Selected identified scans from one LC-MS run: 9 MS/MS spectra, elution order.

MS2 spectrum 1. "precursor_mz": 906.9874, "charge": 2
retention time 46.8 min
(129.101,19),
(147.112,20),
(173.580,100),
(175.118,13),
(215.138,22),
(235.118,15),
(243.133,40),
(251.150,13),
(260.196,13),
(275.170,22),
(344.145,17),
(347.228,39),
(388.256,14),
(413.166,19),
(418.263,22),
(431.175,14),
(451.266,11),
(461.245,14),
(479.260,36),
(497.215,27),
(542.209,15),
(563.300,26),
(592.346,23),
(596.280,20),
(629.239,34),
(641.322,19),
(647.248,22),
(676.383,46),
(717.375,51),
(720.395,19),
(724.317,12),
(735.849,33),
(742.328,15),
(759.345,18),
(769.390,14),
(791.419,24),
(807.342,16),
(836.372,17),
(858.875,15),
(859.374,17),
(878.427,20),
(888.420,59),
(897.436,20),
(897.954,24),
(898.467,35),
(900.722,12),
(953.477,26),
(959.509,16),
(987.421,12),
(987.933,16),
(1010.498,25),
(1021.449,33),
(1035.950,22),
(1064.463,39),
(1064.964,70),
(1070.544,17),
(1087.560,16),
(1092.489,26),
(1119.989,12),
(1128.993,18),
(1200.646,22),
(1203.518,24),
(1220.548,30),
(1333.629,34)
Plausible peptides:
  ELIEQLQNKPSDLGTK (confidence 90%)
Identified fragments: [(147.112, "y1"), (418.263, "y4"), (717.375, "y7"), (959.509, "y9"), (1087.560, "y10"), (1200.646, "y11"), (243.133, "b2"), (129.101, "y1-H2O"), (1070.544, "y10-NH3"), (596.280, "b5-NH3"), (215.138, "a2"), (898.467, "parent-NH3(2+)")]
Likely also present: EIVHIQAGQC[Methylthio]GNQIGAK, 2+, precursor 906.45. Ions: y3 275.170, y4 388.256, b4 479.260, b5 592.346, b6 720.395, y8 836.372, y10 1021.449, y11 1092.489, y12 1220.548, y13 1333.629

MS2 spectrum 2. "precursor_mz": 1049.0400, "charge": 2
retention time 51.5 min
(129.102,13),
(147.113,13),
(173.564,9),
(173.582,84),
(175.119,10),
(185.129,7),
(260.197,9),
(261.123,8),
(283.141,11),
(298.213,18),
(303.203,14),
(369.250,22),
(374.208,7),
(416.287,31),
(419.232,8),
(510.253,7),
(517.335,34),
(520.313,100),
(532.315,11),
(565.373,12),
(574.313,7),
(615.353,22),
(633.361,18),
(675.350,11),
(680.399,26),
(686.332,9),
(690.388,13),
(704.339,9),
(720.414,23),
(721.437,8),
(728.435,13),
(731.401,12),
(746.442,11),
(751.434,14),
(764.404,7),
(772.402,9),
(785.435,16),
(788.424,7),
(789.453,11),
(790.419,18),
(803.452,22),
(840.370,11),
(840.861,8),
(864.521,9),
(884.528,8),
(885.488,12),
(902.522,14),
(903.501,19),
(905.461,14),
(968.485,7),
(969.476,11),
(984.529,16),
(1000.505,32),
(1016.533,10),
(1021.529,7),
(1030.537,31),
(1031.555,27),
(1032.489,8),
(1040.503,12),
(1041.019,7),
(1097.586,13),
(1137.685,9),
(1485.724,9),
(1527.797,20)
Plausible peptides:
  KQELIEDLQPDISQNAQK (confidence 90%)
Identified fragments: [(147.113, "y1"), (675.350, "y6"), (788.424, "y7"), (1000.505, "y9"), (1485.724, "y13"), (1097.586, "b9"), (129.102, "y1-H2O")]

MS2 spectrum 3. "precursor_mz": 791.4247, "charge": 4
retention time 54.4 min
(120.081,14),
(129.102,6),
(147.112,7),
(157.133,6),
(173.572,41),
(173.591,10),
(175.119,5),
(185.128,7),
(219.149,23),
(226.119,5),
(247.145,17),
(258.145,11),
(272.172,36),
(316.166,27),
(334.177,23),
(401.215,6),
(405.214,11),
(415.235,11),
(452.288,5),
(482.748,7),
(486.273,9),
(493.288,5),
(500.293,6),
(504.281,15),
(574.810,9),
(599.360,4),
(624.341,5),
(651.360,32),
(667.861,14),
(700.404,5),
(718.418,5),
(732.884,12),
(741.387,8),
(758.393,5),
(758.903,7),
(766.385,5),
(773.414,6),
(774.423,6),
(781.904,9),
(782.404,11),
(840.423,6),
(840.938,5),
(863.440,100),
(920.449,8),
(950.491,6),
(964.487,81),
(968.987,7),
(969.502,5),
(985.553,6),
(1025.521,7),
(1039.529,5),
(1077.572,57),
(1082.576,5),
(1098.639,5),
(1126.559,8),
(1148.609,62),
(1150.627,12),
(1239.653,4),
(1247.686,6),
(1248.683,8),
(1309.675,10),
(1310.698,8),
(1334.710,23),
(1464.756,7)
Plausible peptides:
  AIASLHHLAALQGSLSQPQITGQGTLEHQR (confidence 90%)
Identified fragments: [(175.119, "y1"), (840.423, "y7"), (1025.521, "y9"), (1126.559, "y10"), (1239.653, "y11"), (1464.756, "y13"), (732.884, "y13(2+)"), (968.987, "y18(2+)"), (185.128, "b2"), (985.553, "b10"), (493.288, "b10(2+)"), (1098.639, "b11"), (766.385, "y6-NH3"), (950.491, "y8-H2O"), (157.133, "a2")]
Likely also present: VFSVAITPDHLEPR, 2+, precursor 790.92. Ions: b2 247.145, y2 272.172, b3 334.177, y3 401.215, b5 504.281, y5 651.360, y7 863.440, y8 964.487, y9 1077.572, y10 1148.609, b12 1309.675, y12 1334.710

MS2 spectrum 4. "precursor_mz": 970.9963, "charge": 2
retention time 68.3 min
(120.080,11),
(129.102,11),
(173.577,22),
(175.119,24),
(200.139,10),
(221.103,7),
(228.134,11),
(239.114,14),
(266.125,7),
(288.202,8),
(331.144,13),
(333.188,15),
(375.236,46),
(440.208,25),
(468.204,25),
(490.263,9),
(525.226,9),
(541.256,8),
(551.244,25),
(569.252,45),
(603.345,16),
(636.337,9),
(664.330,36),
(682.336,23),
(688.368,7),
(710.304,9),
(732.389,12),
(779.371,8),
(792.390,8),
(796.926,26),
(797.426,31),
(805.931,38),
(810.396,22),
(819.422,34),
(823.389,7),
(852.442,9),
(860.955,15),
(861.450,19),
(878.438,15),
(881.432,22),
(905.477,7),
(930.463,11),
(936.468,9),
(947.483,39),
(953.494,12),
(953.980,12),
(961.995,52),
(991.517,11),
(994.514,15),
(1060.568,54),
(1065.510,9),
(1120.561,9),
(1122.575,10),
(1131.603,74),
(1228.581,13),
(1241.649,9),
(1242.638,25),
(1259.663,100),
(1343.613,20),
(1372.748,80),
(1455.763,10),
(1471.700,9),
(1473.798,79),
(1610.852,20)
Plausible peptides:
  MAQHTIQALQSELDSLR (confidence 99%)
Identified fragments: [(175.119, "y1"), (288.202, "y2"), (375.236, "y3"), (490.263, "y4"), (603.345, "y5"), (732.389, "y6"), (819.422, "y7"), (947.483, "y8"), (1060.568, "y9"), (1131.603, "y10"), (1259.663, "y11"), (1372.748, "y12"), (1473.798, "y13"), (1610.852, "y14"), (805.931, "y14(2+)"), (905.477, "y16(2+)"), (331.144, "b3"), (468.204, "b4"), (569.252, "b5"), (682.336, "b6"), (810.396, "b7"), (881.432, "b8"), (994.514, "b9"), (1122.575, "b10"), (930.463, "y8-NH3"), (1241.649, "y11-H2O"), (1242.638, "y11-NH3"), (796.926, "y14-H2O(2+)"), (860.955, "y15-H2O(2+)"), (861.450, "y15-NH3(2+)"), (551.244, "b5-H2O"), (664.330, "b6-H2O"), (792.390, "b7-H2O"), (440.208, "a4"), (541.256, "a5"), (961.995, "parent-H2O(2+)"), (221.103, "internal-HT-H2O"), (239.114, "internal-HT"), (266.125, "internal-QH"), (797.426, "y14-H2O(2+) M+1")]

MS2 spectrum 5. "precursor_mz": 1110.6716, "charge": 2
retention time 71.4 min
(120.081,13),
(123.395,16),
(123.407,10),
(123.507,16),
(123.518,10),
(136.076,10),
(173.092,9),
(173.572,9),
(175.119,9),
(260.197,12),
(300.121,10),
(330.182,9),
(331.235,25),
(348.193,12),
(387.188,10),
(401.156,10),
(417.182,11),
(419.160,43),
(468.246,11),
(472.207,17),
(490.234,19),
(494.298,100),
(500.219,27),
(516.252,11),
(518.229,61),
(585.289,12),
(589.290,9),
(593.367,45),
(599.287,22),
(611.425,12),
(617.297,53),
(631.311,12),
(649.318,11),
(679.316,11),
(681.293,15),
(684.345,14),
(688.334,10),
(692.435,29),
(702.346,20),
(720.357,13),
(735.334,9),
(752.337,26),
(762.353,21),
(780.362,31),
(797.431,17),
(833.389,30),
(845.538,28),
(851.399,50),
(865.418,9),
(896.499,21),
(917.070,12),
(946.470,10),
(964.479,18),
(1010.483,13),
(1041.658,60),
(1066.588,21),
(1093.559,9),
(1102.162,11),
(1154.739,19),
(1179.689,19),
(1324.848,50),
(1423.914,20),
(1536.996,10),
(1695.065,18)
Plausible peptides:
  FLQHGTLVGLLPVPHPILIR (confidence 90%)
Identified fragments: [(175.119, "y1"), (611.425, "y5"), (845.538, "y7"), (1041.658, "y9"), (1154.739, "y10"), (1324.848, "y12"), (1423.914, "y13"), (1536.996, "y14"), (1695.065, "y16"), (684.345, "b6"), (797.431, "b7"), (896.499, "b8"), (1179.689, "b11"), (1102.162, "parent-NH3(2+)"), (120.081, "imm. F")]

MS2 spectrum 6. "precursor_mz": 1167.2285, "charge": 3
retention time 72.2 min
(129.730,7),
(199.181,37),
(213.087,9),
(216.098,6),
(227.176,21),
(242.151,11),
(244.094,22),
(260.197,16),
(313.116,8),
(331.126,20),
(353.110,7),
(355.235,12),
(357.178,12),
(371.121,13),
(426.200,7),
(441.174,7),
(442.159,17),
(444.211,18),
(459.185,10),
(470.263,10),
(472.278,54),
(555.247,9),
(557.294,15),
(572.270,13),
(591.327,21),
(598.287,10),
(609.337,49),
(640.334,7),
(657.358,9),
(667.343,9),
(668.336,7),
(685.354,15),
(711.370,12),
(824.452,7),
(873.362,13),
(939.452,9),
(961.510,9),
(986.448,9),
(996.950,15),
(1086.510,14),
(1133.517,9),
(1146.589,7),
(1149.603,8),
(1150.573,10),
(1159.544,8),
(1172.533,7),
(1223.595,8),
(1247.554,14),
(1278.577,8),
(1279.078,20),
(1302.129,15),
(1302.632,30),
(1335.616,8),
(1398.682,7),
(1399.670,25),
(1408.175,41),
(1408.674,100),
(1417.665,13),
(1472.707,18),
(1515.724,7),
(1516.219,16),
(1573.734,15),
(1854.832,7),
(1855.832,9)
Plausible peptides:
  LLQDSGAPDGTLNIIHGQHDAVNFIC[Methylthio]DHPDIK (confidence 90%)
Identified fragments: [(260.197, "y2"), (472.278, "y4"), (609.337, "y5"), (873.362, "y7"), (986.448, "y8"), (1133.517, "y9"), (1247.554, "y10"), (1417.665, "y12"), (1854.832, "y16"), (1302.129, "y23(2+)"), (1408.175, "y25(2+)"), (1515.724, "y28(2+)"), (227.176, "b2"), (355.235, "b3"), (470.263, "b4"), (557.294, "b5"), (685.354, "b7"), (591.327, "y5-H2O"), (667.343, "b7-H2O"), (1150.573, "b12-H2O"), (199.181, "a2"), (657.358, "a7"), (213.087, "internal-PD"), (216.098, "internal-SGA"), (242.151, "internal-LQ"), (244.094, "internal-QD"), (313.116, "internal-QDS-H2O"), (331.126, "internal-QDS"), (357.178, "internal-LQD"), (444.211, "internal-LQDS"), (598.287, "internal-PDGTLN"), (1302.632, "y23(2+) M+1"), (1408.674, "y25(2+) M+1"), (1516.219, "y28(2+) M+1"), (1855.832, "y16 M+1")]

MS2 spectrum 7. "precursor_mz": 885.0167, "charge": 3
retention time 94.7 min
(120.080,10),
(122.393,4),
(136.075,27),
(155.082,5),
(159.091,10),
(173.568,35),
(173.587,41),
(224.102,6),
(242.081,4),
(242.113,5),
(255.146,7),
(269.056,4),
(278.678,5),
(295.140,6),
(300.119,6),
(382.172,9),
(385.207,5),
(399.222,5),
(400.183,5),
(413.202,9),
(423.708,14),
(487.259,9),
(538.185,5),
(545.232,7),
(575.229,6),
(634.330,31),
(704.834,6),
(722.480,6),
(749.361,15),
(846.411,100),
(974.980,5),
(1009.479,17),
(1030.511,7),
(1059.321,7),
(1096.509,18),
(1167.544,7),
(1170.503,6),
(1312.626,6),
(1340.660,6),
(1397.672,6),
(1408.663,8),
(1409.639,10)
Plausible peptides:
  DGSDYEGWC[Methylthio]WPGSASYPDFTNPR (confidence 90%)
Identified fragments: [(487.259, "y4"), (634.330, "y5"), (749.361, "y6"), (846.411, "y7"), (423.708, "y7(2+)"), (1009.479, "y8"), (1096.509, "y9"), (1167.544, "y10"), (1408.663, "y13"), (704.834, "y13(2+)"), (538.185, "b5"), (1059.321, "b9"), (255.146, "y2-NH3"), (242.081, "b3-H2O"), (155.082, "internal-PG"), (224.102, "internal-PGS-H2O"), (242.113, "internal-PGS"), (400.183, "internal-PGSAS"), (120.080, "imm. F"), (136.075, "imm. Y"), (159.091, "imm. W")]

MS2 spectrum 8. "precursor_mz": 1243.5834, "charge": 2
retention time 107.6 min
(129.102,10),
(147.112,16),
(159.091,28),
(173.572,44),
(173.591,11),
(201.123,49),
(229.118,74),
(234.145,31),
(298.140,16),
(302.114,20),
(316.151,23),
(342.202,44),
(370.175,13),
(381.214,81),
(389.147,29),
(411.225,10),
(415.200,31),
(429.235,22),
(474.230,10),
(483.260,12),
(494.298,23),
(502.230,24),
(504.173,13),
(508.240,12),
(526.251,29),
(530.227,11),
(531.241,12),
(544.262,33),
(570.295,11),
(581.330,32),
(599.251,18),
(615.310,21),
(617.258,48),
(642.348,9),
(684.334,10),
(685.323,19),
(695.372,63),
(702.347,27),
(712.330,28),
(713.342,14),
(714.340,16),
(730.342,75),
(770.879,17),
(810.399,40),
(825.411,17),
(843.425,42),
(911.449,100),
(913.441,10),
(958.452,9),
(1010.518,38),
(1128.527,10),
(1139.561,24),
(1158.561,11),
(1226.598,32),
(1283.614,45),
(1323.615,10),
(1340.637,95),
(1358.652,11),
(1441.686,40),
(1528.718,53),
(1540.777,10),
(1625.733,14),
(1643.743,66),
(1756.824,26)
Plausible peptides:
  DLLSDWLDSTGGSEVTDNSIFSK (confidence 99%)
Identified fragments: [(147.112, "y1"), (234.145, "y2"), (381.214, "y3"), (494.298, "y4"), (581.330, "y5"), (695.372, "y6"), (810.399, "y7"), (911.449, "y8"), (1010.518, "y9"), (1139.561, "y10"), (1226.598, "y11"), (1283.614, "y12"), (1340.637, "y13"), (1441.686, "y14"), (1528.718, "y15"), (1643.743, "y16"), (1756.824, "y17"), (229.118, "b2"), (342.202, "b3"), (429.235, "b4"), (544.262, "b5"), (730.342, "b6"), (843.425, "b7"), (958.452, "b8"), (129.102, "y1-H2O"), (1323.615, "y13-NH3"), (1625.733, "y16-H2O"), (411.225, "b4-H2O"), (526.251, "b5-H2O"), (712.330, "b6-H2O"), (825.411, "b7-H2O"), (1128.527, "b10-H2O"), (201.123, "a2"), (702.347, "a6"), (298.140, "internal-LSD-H2O"), (302.114, "internal-DW"), (316.151, "internal-LSD"), (389.147, "internal-SDW"), (415.200, "internal-DWL"), (502.230, "internal-LSDW"), (530.227, "internal-DWLD"), (159.091, "imm. W")]

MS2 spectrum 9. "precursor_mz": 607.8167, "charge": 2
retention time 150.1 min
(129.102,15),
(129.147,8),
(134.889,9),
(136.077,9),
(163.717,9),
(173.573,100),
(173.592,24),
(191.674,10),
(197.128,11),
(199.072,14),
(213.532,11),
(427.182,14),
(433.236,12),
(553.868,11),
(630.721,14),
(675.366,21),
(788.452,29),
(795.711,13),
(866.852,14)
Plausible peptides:
  DDPVILENTAK (confidence 90%)
Identified fragments: [(433.236, "y4"), (675.366, "y6"), (788.452, "y7"), (427.182, "b4"), (129.102, "y1-H2O")]

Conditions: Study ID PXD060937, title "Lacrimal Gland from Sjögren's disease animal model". In terms of species, the sample is from Mus musculus. Experimental condition: material: lacrimal gland; strain: BALB/c; health: healthy control; time: 38 weeks of age; extract: urea lysate, S-Trap tryptic digest. Cleaved with trypsin. Instrument: Orbitrap Fusion ETD, HCD.